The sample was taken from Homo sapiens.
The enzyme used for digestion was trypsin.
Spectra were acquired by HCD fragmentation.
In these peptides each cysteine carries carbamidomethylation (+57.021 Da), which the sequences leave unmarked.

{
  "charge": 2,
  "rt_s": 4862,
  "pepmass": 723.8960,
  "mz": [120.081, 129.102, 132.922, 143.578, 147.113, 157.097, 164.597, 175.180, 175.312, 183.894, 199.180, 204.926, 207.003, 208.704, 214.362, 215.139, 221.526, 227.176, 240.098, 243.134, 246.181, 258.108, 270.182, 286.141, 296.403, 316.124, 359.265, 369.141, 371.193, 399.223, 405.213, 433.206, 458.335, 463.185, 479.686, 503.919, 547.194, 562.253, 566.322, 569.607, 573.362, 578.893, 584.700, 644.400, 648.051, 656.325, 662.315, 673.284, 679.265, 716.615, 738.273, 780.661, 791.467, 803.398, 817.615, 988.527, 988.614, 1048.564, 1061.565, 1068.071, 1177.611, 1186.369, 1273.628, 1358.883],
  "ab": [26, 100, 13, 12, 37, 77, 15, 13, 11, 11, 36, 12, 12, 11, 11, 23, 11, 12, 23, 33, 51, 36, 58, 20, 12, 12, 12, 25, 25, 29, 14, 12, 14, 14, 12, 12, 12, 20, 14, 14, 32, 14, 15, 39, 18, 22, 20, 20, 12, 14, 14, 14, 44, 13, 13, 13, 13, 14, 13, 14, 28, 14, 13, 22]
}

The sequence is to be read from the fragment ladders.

The 2+ precursor ion, m/z 723.8960, has neutral mass 1445.777 Da.

Stepping through the y ions from the C-terminus, beginning from water plus a proton (19.018):
y1 147.113: +128.095 = K
y2 246.181: +99.068 = V
y3 359.265: +113.084 = L/I
y4 458.335: +99.070 = V
y5 573.362: +115.027 = D
y6 644.400: +71.038 = A
y7 791.467: +147.067 = F
y9 1048.564: +257.097 = possibly A + W, or C(+57.02) + P, or E + Q
y10 1177.611: +129.047 = E
From the last y ion to the intact peptide (MH+): 269.17 = possibly L/I + R

Start at 1.007 (a proton) and follow the b series from the N-terminus:
b 157.097: +156.090 = possibly R, or G + V
b 270.182: +113.085 = L/I
b 399.223: +129.041 = E
b 656.325: +257.102 = possibly A + W, or C(+57.02) + P, or E + Q
b 803.398: +147.073 = F

What the steps support is [gap 156.090]LE[gap 257.102]FADVLVK; they leave the rest open. Read L as L or I.

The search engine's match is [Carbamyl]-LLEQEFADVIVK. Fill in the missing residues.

- [Carbamyl]-L: calculated 156.090, observed 156.090
- QE: calculated 257.101, observed 257.102
Peptide mass: 1445.777 Da (calculated).

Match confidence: 99%
Ion assignments:
- Imm-F, 120.081
- a1, 129.102
- y1, 147.113
- b1, 157.097
- internal LE-CO, 215.139
- internal EQ-H2O, 240.098
- internal LE, 243.134
- y2, 246.181
- internal EQ, 258.108
- b2, 270.182
- internal ADV, 286.141
- y3, 359.265
- internal LEQ, 371.193
- b3, 399.223
- internal FADV, 433.206
- y4, 458.335
- internal EFAD, 463.185
- y5, 573.362
- y6, 644.400
- b5, 656.325
- y7, 791.467
- b6, 803.398
- y9, 1048.564
- y10, 1177.611